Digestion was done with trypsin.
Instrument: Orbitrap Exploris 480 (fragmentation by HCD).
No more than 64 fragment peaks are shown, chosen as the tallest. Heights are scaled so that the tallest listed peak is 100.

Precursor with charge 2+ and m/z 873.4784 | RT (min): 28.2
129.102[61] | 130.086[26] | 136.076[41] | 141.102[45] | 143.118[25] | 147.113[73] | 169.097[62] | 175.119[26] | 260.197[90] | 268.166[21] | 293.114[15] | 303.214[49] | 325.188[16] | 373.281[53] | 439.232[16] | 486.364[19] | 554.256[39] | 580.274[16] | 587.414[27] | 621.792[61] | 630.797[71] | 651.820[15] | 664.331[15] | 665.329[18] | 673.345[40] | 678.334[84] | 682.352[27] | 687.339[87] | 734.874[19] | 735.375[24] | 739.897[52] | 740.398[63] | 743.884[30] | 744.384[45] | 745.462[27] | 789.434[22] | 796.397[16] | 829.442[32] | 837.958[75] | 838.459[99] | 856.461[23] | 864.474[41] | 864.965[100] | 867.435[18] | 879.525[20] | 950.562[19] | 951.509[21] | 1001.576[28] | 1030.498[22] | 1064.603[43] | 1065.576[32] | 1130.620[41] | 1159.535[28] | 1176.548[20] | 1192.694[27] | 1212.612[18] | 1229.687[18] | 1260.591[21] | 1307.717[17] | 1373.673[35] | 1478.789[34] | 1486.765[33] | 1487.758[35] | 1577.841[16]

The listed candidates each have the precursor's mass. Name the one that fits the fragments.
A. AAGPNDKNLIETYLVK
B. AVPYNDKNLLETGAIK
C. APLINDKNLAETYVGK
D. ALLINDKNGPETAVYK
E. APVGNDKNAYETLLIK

Option E, APVGNDKNAYETLLIK.

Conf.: 99%
Peak labels: {"p-NH3++": 864.965, "y15++ 13C": 838.459, "y2": 260.197, "b13++": 687.339, "b13-H2O++": 678.334, "y15++": 837.958, "y1": 147.113, "b12++": 630.797, "y13++ 13C": 740.398, "b2": 169.097, "y1-H2O": 129.102, "b12-H2O++": 621.792, "y3": 373.281, "y13++": 739.897, "a2": 141.102, "b14++ 13C": 744.384, "y9": 1064.603, "p-H2O++": 864.474, "Y immonium": 136.076, "b6": 554.256, "b13": 1373.673, "b14 13C": 1487.758, "y13": 1478.789, "b14": 1486.765, "y15-NH3++": 829.442, "b14++": 743.884, "b11": 1159.535, "y5": 587.414, "y10": 1192.694, "b7": 682.352, "y1-NH3": 130.086, "b14-NH3++": 735.375, "y14++": 789.434, "b10": 1030.498, "b3": 268.166, "b12": 1260.591, "y7": 879.525, "y8": 950.562, "y4": 486.364, "b14-H2O++": 734.874, "b9": 867.435, "b7-NH3": 665.329, "y11": 1307.717, "b8": 796.397, "b4": 325.188, "y14": 1577.841, "b5": 439.232, "b11++": 580.274, "internal YE": 293.114}